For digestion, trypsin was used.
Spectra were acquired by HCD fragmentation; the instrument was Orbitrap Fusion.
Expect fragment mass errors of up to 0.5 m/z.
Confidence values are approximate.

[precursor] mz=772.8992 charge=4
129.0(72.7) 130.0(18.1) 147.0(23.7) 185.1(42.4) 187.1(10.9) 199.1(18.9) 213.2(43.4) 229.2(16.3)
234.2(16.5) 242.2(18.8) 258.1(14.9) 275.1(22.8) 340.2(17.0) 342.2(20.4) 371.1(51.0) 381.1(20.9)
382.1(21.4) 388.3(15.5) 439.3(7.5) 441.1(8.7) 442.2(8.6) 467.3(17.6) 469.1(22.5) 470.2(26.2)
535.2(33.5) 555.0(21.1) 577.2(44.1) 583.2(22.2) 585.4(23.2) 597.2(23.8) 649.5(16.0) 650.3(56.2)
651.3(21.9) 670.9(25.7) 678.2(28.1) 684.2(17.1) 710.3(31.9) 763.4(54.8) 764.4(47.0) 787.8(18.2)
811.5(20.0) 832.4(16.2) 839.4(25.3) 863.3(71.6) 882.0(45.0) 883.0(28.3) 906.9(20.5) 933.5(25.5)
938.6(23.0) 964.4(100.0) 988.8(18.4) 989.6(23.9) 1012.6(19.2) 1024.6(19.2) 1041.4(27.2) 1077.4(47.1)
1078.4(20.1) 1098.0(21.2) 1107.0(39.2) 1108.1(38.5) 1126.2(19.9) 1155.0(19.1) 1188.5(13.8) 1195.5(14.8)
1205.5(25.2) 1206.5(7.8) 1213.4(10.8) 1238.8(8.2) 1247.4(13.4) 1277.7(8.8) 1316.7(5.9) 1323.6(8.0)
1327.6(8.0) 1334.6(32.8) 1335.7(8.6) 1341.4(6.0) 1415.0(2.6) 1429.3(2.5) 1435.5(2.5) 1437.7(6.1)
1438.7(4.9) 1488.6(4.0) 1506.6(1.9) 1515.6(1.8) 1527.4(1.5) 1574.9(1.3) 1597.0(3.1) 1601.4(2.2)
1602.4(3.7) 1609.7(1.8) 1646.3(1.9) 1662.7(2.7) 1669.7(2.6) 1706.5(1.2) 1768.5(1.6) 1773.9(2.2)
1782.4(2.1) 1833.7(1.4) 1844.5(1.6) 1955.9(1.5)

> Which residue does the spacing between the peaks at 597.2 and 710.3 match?
Observed difference: 113.1. Matching residue: leucine or isoleucine (L/I). Residue mass: 113.1.

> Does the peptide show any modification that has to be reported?
The answer is no.

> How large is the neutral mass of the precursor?
Subtract 1.00728 from the m/z and multiply the result by 4: 3087.568 Da.

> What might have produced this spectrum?
- KIEPELESDATITSHDSSTNGLIDFIKK - 0.99

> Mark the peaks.
- 129.0: y(1)-H2O
- 147.0: y(1)
- 242.2: b(2)
- 258.1: y(2)-NH3
- 275.1: y(2)
- 371.1: b(3)
- 382.1: y(6)++
- 388.3: y(3)
- 467.3: y(8)++
- 535.2: y(4)
- 597.2: b(5)
- 650.3: y(5)
- 651.3: y(5) 13C
- 710.3: b(6)
- 763.4: y(6)
- 787.8: y(14)++
- 839.4: b(7)
- 882.0: y(16)++
- 906.9: y(25)+++
- 933.5: y(8)
- 938.6: y(17)++
- 988.8: y(18)++
- 1012.6: b(19)-H2O++
- 1024.6: y(19)++
- 1041.4: b(9)
- 1098.0: b(21)-H2O++
- 1107.0: b(21)++
- 1155.0: b(22)-NH3++ or b(22)-H2O++
- 1195.5: b(11)-H2O
- 1213.4: b(11)
- 1277.7: b(24)++
- 1415.0: y(26)-H2O++
- 1437.7: y(13)
- 1438.7: y(13) 13C

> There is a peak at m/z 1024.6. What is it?
The peak at m/z 1024.6 is y(19)++: the last 19 residues (ATITSHDSSTNGLIDFIKK), charge 2+.

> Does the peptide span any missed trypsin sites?
Missed cleavages: 2; C-terminal to K1 and K27.

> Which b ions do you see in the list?
b2, b3, b5, b6, b7, b9, b11, b21 and b24.

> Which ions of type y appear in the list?
y1, y2, y3, y4, y5, y6, y8, y13, y14, y16, y17, y18, y19 and y25.